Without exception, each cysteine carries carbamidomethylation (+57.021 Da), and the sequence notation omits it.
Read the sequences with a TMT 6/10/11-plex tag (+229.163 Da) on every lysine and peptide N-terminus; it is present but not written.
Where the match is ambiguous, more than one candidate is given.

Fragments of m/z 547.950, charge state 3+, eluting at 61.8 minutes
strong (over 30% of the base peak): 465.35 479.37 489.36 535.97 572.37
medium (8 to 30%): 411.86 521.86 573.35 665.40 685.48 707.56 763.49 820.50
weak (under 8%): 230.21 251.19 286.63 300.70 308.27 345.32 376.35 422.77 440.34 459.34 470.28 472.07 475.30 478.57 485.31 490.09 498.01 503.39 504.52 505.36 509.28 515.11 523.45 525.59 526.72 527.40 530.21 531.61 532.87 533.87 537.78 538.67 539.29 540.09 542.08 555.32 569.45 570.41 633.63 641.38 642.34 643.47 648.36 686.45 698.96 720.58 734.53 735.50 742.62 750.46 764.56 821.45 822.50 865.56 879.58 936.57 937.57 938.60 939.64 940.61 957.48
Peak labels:
411.86 y6++
440.34 y7++
479.37 b7++
485.31 b3-H2O
503.39 b3
504.52 b3 isotope
521.86 y8++
535.97 b8++
570.41 y9++
572.37 y4
573.35 y4 isotope
685.48 y5
686.45 y5 isotope
734.53 b11++
763.49 b5
764.56 b5 isotope
820.50 b6
821.45 b6 isotope
879.58 y7
957.48 b7
Peptide call: EGSPYGHLPNWR
Reliability: almost certain
Alternative assignments: none in contention
Molecular formula: C72[13C]4H109N20[15N]O20; Matched intensity: 64%; Source protein: Phosphatidylinositol 4-kinase beta (PI4KB, Q9UBF8); Protein's organism: Homo sapiens; Residues whose order the peaks leave open: E1-S3, P9-W11

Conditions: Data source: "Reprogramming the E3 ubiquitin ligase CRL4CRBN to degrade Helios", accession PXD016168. Sampled organism(s): Homo sapiens. Enzyme: trypsin. These are CID spectra acquired on Orbitrap Fusion Lumos. Fragments were measured at unit resolution, so match them within 0.5 m/z.